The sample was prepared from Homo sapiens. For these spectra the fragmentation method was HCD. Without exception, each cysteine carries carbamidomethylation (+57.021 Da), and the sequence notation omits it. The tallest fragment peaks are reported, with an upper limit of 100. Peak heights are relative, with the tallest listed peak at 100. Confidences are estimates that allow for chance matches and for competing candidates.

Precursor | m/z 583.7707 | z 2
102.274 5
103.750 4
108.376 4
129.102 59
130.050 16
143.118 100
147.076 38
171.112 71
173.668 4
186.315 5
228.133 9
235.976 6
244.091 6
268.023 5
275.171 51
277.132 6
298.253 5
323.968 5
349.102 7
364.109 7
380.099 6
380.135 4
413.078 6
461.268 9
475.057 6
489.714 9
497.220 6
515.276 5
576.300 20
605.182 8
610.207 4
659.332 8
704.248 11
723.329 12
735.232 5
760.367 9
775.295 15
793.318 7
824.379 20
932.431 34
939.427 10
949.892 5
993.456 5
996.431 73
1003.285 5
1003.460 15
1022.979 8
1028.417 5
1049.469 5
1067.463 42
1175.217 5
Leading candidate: VAGDTM(ox)DSVKQ
Assignment confidence: 99%
Runners-up: n/a
Mods: oxidation on M6; Formula: C46H79N13O20S; Calculated mass: 1165.5285 Da; Explained intensity: 70%; From protein: AP-2 complex subunit alpha-2 (AP2A2, O94973); Species: Homo sapiens; Observed mass: 1165.527 Da; Order not fixed by the main ion series: S8-V9
Fragment annotation: 130.050 = y1-NH3; 143.118 = a2; 147.076 = y1; 171.112 = b2; 228.133 = b3; 244.091 = internal-AGD; 275.171 = y2; 461.268 = y4; 489.714 = y9-H2O 2+; 576.300 = y5; 659.332 = y6-CH4SO; 723.329 = y6; 775.295 = b8-H2O; 824.379 = y7; 932.431 = y9-CH4SO; 996.431 = y9; 1003.460 = y10-CH4SO; 1049.469 = y10-H2O; 1067.463 = y10